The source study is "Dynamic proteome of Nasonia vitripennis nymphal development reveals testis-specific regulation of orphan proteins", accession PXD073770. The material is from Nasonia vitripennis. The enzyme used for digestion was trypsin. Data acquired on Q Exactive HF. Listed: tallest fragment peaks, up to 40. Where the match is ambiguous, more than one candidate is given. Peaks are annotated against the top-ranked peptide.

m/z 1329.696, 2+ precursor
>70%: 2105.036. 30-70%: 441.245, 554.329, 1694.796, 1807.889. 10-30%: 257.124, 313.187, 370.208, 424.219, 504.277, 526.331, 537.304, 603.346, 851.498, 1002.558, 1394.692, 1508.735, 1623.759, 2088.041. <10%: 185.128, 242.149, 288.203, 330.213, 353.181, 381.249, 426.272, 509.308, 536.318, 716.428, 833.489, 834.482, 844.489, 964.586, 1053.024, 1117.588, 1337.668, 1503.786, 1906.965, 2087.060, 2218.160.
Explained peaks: b2 at 185.128 | internal LQ at 242.149 | internal QQ at 257.124 | y2 at 288.203 | b3 at 313.187 | internal LQQ at 370.208 | b4-NH3 at 424.219 | b4 at 441.245 | y4 at 504.277 | a5 at 526.331 | b5-H2O at 536.318 | b5-NH3 at 537.304 | b5 at 554.329 | y5 at 603.346 | y6 at 716.428 | b8-H2O at 833.489 | y7 at 844.489 | b8 at 851.498 | b9 at 964.586 | y9 at 1002.558 | y20²⁺ at 1053.024 | y10 at 1117.588 | y12 at 1337.668 | y13 at 1394.692 | y14 at 1508.735 | y15 at 1623.759 | y16 at 1694.796 | y17 at 1807.889 | y18 at 1906.965 | y20-NH3 at 2088.041 | y20 at 2105.036
Sequences that fit:
1. ALQQLPTVIADNGGYDSAQLVSELR, very high, 99%
Modified residues: none; Elemental formula: C115H188N32O40; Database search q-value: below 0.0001; Precursor neutral mass: 2657.377 Da; Residues the ladder does not order: A1-L2, P6-T7, G14-Y15, S17-A18, S22-E23, L24-R25